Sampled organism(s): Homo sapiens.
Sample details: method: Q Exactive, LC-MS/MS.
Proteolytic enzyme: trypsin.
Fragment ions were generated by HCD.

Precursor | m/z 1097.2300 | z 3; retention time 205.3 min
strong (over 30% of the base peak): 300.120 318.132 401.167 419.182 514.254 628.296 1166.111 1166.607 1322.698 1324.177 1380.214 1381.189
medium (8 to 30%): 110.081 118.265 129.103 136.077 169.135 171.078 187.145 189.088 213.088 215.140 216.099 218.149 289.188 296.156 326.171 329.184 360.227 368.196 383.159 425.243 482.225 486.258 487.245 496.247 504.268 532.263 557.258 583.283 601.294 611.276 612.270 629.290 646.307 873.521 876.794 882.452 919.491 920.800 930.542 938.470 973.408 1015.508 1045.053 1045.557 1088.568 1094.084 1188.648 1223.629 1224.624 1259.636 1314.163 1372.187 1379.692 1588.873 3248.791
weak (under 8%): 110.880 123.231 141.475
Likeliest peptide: TSETINPTDGSVIC[Carbamidomethyl]QVSLAQ[Deamidated]VTDVDKAVAAAK (tentative); or TSETINPTDGSVIC[Carbamidomethyl]Q[Deamidated]VSLAQVTDVDKAVAAAK (tentative)
The peaks do not settle the modification site.
Neutral mass: 3288.668 Da
Ions assigned under the best match: 129.103 [y1-H2O], 171.078 [b2-H2O], 187.145 [internal TI-CO], 189.088 [b2], 215.140 [internal TI], 218.149 [y2], 289.188 [y3], 300.120 [b3-H2O], 318.132 [b3], 329.184 [internal TIN], 360.227 [y4], 401.167 [b4-H2O], 419.182 [b4], 504.268 [a5], 514.254 [b5-H2O], 532.263 [b5], 557.258 [internal PTDGSV], 628.296 [b6-H2O], 646.307 [b6], 1094.084 [y21²⁺], 1166.111 [y23²⁺], 1166.607 [y23²⁺+i], 1223.629 [y24²⁺], 1314.163 [y26-NH3²⁺], 1322.698 [y26²⁺], 1379.692 [y27²⁺]